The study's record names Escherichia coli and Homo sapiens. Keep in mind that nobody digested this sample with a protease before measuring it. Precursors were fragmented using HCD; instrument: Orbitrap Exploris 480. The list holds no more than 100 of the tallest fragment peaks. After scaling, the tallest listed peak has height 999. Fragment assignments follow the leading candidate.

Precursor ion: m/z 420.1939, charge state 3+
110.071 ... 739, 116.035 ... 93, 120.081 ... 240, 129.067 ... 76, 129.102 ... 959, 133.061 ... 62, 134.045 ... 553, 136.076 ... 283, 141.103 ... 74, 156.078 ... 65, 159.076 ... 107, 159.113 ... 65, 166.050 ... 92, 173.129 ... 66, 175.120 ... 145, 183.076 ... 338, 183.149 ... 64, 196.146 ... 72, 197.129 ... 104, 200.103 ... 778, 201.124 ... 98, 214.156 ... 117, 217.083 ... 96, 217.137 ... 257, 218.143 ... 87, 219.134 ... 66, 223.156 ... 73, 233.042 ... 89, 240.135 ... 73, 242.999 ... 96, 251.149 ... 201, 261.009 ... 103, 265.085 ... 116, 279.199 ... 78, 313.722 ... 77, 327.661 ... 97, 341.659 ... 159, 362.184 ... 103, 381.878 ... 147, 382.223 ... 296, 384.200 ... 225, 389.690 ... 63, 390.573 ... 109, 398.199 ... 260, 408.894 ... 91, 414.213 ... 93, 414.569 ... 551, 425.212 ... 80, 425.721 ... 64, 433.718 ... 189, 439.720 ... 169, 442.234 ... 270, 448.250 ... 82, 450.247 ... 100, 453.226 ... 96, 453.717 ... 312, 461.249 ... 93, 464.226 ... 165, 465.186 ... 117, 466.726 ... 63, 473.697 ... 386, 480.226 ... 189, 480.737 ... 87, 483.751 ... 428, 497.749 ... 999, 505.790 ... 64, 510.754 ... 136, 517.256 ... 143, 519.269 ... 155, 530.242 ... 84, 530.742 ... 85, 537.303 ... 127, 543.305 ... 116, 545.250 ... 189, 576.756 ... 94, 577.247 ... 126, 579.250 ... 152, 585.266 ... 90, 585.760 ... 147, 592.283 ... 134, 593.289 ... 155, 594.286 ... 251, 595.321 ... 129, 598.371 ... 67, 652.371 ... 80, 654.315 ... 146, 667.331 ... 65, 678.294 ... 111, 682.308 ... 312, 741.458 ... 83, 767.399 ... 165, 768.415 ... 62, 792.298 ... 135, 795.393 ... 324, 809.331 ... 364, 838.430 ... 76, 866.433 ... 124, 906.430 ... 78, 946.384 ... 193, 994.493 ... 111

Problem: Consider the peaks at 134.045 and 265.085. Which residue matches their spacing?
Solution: The residue mass of methionine (M) is 131.040, which matches the gap of 131.040.

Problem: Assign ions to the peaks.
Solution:
134.045 → y1 +D
265.085 → y2 +M
678.294 → y5 +REQ
809.331 → y6 +M
946.384 → y7 +H
473.697 → y7^2
530.242 → y8^2 +I
200.103 → b2 +AQ
450.247 → b4 +IH
866.433 → b7 +MRE
433.718 → b7^2
994.493 → b8 +Q
497.749 → b8^2
116.035 → y1-H2O
792.298 → y6-NH3
465.186 → y7-NH3^2
585.266 → y9-H2O^2
585.760 → y9-NH3^2
183.076 → b2-NH3
425.212 → b7-NH3^2
414.213 → internal-REQ
545.250 → internal-MREQ
110.071 → Imm-H
530.742 → y8^2 isotope

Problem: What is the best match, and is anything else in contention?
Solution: AQIHMREQMD
Probability: 0.99

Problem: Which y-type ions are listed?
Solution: y1, y2, y5, y6, y7 and y8.

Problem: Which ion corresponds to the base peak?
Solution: m/z 497.749: b8^2, the first 8 residues (AQIHMREQ), charge 2+.